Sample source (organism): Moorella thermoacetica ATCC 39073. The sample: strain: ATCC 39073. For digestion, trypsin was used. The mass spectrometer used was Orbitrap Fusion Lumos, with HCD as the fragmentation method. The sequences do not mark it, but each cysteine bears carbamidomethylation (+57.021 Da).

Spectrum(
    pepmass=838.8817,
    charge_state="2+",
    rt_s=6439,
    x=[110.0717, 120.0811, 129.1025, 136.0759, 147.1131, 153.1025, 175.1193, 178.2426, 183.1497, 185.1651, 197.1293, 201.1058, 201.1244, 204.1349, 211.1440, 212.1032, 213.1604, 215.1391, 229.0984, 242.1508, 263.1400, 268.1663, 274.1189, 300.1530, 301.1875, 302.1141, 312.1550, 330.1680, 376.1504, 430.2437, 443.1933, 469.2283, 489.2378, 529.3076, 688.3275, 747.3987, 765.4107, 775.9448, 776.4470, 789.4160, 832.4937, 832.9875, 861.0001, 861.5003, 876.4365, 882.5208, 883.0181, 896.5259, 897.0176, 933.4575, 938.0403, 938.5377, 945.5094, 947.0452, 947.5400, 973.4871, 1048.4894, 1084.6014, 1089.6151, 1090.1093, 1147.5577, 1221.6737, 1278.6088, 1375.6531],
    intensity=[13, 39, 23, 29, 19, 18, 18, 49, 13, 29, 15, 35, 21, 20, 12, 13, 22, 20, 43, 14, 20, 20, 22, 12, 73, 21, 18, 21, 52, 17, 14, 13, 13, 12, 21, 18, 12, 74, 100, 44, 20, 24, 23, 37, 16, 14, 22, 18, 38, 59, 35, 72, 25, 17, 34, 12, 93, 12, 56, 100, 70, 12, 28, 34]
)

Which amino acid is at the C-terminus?
Residue: arginine (R).

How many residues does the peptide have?
Length: 14 residues.

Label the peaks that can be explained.
- 175.12: y1
- 747.40: y6
- 876.44: y7
- 933.46: y8
- 1048.49: y9
- 1147.56: y10
- 1278.61: y11
- 1375.65: y12
- 688.33: y12++
- 302.11: b2
- 274.12: a2
- 443.19: int PMVD

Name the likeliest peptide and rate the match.
- DWPMVDGEMLAAWR: 0.99

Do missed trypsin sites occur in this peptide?
Missed sites: 0.

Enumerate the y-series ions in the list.
y1, y6, y7, y8, y9, y10, y11 and y12.

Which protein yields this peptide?
Dissimilatory sulfite reductase alpha subunit (Moth_1630, Q2RI07), residues 184 to 197; the same sequence is also encoded elsewhere (other genes: 2).

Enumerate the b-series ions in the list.
b2.